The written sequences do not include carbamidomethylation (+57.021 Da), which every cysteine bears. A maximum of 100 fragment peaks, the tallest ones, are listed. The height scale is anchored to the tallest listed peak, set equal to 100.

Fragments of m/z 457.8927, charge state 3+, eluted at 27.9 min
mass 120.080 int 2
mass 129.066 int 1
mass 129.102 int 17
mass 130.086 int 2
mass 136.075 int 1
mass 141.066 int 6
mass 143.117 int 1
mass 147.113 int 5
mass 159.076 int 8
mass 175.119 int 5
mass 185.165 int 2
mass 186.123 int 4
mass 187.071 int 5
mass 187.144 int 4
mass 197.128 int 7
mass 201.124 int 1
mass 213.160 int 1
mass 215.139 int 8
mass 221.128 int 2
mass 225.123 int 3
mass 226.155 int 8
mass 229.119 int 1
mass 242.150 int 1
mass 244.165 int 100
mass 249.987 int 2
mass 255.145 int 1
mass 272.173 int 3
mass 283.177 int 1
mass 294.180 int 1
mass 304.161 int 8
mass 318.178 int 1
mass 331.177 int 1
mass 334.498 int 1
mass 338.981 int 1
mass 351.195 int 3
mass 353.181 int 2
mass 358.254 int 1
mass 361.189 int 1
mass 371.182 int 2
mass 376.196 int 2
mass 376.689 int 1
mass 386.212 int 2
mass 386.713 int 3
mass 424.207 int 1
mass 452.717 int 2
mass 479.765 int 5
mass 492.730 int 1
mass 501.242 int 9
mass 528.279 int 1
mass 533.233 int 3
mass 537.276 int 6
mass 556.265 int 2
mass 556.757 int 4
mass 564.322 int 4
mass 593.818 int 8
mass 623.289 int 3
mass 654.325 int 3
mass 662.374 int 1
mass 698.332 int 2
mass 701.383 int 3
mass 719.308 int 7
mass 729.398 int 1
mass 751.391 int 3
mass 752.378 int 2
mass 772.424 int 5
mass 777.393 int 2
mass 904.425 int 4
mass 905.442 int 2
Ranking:
#1 ELQPGKWNDER: 99%
Modified residues: none
Calculated monoisotopic mass: 1370.6579 Da
Error: -1.2 ppm
Observed mass: 1370.656 Da
Matched peaks: 175.119 -> y1; 304.161 -> y2; 533.233 -> y4; 719.308 -> y5; 424.207 -> y6 2+; 904.425 -> y7; 452.717 -> y7 2+; 501.242 -> y8 2+; 334.498 -> y8 3+; 492.730 -> y8-NH3 2+; 556.265 -> y9-H2O 2+; 556.757 -> y9-NH3 2+; 225.123 -> b2-H2O; 353.181 -> b3-H2O; 318.178 -> b6-H2O 2+; 215.139 -> a2

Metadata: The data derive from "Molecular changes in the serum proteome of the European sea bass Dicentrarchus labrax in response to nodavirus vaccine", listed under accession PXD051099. The specimen is from Dicentrarchus labrax. Experimental condition: material: blood serum. Proteolysis was carried out with trypsin. Source instrument: Orbitrap Exploris 480.